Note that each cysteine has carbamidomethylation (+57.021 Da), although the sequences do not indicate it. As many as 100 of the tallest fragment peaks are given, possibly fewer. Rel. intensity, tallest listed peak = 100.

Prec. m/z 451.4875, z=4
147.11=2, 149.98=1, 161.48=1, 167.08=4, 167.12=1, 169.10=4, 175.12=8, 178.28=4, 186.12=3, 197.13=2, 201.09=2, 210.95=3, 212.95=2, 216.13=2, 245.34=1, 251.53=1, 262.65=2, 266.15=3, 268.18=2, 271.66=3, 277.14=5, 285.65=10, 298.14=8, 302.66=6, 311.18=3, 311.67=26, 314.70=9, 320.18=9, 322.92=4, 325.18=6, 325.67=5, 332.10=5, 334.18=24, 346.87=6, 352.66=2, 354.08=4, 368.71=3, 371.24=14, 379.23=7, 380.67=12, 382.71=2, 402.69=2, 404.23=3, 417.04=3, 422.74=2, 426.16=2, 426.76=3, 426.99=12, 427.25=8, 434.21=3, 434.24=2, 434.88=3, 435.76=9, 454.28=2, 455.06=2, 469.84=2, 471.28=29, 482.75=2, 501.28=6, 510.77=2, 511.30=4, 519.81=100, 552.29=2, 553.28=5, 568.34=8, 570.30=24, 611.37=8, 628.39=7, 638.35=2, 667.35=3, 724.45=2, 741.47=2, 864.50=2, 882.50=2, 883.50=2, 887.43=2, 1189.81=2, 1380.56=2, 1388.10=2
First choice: KRSES[+79.9663]PPAELPSLRR (near certain, 98%)
Mods: phosphorylation on S5; Elemental formula: C73H128N25O26P; Mass error: +0.5 ppm; Intensity explained: 66%
Annotated peaks:
| m/z | ion |
|---|---|
| 519.81 | y9(2+) |
| 471.28 | y8(2+) |
| 570.30 | b5-H3PO4 |
| 334.18 | b6-H3PO4(2+) |
| 371.24 | y6(2+) |
| 426.99 | p-H3PO4(4+) |
| 285.65 | b5-H3PO4(2+) |
| 435.76 | y7(2+) |
| 314.70 | y5(2+) |
| 568.34 | y10(2+) |
| 175.12 | y1 |
| 611.37 | y5-NH3 |
| 298.14 | internal PAE |
| 427.25 | y7-NH3(2+) |
| 379.23 | y10(3+) |
| 628.39 | y5 |
| 501.28 | b4 |
| 346.87 | y9(3+) |
| 169.10 | internal PA |
| 511.30 | y9-NH3(2+) |
| 266.15 | internal PPA |
| 667.35 | b6-H3PO4 |
| 426.76 | y7-H2O(2+) |
| 382.71 | b7-H3PO4(2+) |
| 201.09 | internal AE |
| 482.75 | b9-H3PO4(2+) |
| 724.45 | y6-NH3 |
| 741.47 | y6 |
| 454.28 | internal PSLR |
| 268.18 | b2-NH3 |

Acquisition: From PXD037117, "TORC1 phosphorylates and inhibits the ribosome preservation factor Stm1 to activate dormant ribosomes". Species listed for the study: Saccharomyces cerevisiae and Homo sapiens. Sample conditions: extract: phosphopeptides (Fe(III)-IMAC enrichment). Acquisition instrument: Orbitrap Fusion Lumos.